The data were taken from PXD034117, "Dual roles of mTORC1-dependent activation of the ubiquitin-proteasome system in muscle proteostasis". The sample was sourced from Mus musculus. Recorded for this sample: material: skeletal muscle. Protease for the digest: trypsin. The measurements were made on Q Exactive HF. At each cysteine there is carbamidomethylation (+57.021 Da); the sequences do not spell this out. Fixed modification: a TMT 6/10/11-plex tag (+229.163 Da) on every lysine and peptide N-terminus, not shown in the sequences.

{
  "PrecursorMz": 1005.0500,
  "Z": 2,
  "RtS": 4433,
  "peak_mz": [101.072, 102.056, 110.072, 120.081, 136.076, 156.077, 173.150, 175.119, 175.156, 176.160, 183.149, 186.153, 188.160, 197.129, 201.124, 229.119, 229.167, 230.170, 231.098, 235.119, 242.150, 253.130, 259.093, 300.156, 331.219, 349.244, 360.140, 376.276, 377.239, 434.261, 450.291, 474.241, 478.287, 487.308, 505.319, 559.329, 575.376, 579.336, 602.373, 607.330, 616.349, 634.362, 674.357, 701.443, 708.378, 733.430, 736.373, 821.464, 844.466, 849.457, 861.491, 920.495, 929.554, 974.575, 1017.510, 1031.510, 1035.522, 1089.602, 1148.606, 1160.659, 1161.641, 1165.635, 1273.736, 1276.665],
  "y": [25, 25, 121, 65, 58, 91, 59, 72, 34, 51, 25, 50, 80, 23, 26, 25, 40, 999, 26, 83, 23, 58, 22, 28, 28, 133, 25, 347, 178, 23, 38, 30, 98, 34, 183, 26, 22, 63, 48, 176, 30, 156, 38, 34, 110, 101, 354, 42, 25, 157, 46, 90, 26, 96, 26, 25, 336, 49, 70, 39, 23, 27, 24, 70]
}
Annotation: 101.072 [Imm-Q]; 102.056 [Imm-E]; 120.081 [Imm-F]; 201.124 [int(DL-28)]; 229.119 [int(DL)]; 230.170 [tag ion]; 231.098 [int(TE)]; 242.150 [int(LQ)]; 259.093 [int(EE)]; 300.156 [int(LAD)]; 349.244 [a1]; 360.140 [int(TEE)]; 376.276 [y1]; 377.239 [b1]; 450.291 [a2]; 478.287 [b2]; 487.308 [y2-18]; 505.319 [y2]; 579.336 [a3]; 607.330 [b3]; 616.349 [y3-18]; 634.362 [y3]; 708.378 [a4]; 733.430 [y4]; 736.373 [b4]; 821.464 [a5]; 844.466 [y5-17]; 849.457 [b5]; 861.491 [y5]; 920.495 [b6]; 974.575 [y6]; 1017.510 [b7-18]; 1035.522 [b7]; 1089.602 [y7]; 1148.606 [b8]; 1276.665 [b9]
Leading candidate: FTEELADLQVEEK
Probability correct: 0.99
Elemental formula: C84[13C]8H147N17[15N]2O30 | Theoretical neutral mass: 2008.0770 Da | Explained intensity: 77% | Bonds covered: 12 of 12 | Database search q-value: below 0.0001 | From protein: Obscurin (Obscn, A2AAJ9) | Taxon: Mus musculus | Observed mass: 2008.085 Da